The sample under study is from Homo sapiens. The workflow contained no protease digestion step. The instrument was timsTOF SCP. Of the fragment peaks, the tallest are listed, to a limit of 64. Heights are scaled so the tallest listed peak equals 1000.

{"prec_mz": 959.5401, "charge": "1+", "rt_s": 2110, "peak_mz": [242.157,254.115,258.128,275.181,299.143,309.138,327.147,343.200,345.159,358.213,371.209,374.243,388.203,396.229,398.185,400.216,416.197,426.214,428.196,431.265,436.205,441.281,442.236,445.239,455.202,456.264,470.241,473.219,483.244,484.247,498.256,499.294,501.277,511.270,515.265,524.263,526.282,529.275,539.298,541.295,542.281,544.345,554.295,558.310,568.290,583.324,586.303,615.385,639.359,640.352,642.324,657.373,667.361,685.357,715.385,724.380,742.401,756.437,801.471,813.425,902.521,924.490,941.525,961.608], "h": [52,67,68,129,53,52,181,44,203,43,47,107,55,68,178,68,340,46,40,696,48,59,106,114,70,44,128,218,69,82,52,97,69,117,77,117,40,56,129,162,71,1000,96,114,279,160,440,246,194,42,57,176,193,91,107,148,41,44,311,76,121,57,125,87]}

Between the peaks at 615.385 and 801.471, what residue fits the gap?
Observed 186.086, residue mass 186.079, matched to tryptophan (W).

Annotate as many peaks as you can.
275.181 → y3 +GAK
374.243 → y4 +V
431.265 → y5 +G
544.345 → y6 +L
615.385 → y7 +A
801.471 → y8 +W
902.521 → y9 +T
345.159 → b3 +GTW
416.197 → b4 +A
529.275 → b5 +L
586.303 → b6 +G
685.357 → b7 +V
742.401 → b8 +G
813.425 → b9 +A
511.270 → b5-H2O
568.290 → b6-H2O
667.361 → b7-H2O
724.380 → b8-H2O
388.203 → a4
558.310 → a6
657.373 → a7
941.525 → precursor-H2O
258.128 → internal WA
371.209 → internal WAL

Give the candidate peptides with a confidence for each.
{"GTWALGVGAK": 0.99}